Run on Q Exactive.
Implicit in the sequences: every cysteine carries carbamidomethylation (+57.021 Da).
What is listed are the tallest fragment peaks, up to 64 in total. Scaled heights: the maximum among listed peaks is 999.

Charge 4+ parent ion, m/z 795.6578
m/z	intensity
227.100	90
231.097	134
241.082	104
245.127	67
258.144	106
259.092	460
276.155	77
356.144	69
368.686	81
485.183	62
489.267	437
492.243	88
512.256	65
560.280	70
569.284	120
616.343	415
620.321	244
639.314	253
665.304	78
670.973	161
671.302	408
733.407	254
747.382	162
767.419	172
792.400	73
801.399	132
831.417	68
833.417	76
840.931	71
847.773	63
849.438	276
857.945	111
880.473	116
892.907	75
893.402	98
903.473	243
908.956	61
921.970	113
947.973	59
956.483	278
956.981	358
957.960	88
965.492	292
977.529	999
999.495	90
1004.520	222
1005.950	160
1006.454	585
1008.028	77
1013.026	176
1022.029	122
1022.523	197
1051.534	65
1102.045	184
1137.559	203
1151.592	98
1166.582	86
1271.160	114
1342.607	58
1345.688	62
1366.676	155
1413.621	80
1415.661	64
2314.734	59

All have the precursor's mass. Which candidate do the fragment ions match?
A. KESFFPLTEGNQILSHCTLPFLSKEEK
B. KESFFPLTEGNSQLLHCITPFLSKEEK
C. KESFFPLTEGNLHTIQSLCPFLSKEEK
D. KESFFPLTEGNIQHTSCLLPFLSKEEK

KESFFPLTEGNLHTIQSLCPFLSKEEK, candidate C. The number of matched b and y ions is 16 for A, 20 for B, 23 for C and 17 for D.

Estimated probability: 99%
Annotation:
977.529: y8
259.092: int EE
489.267: y8²⁺
956.981: b17-NH3²⁺
965.492: b17²⁺
956.483: b17-H2O²⁺
849.438: b7
733.407: y6
639.314: b5
620.321: y5
1137.559: y9
1022.523: y17²⁺
1102.045: b19²⁺
1013.026: b18-H2O²⁺
231.097: int TE
801.399: b14²⁺
1022.029: b18²⁺
569.284: y9²⁺
880.473: y7
1271.160: y22²⁺
921.970: b16²⁺
857.945: b15²⁺
258.144: b2
241.082: int EE-H2O
492.243: b4
368.686: b6²⁺
276.155: y2
792.400: b14-H2O²⁺
245.127: int FP
847.773: y22³⁺
1345.688: b12-H2O
908.956: y15²⁺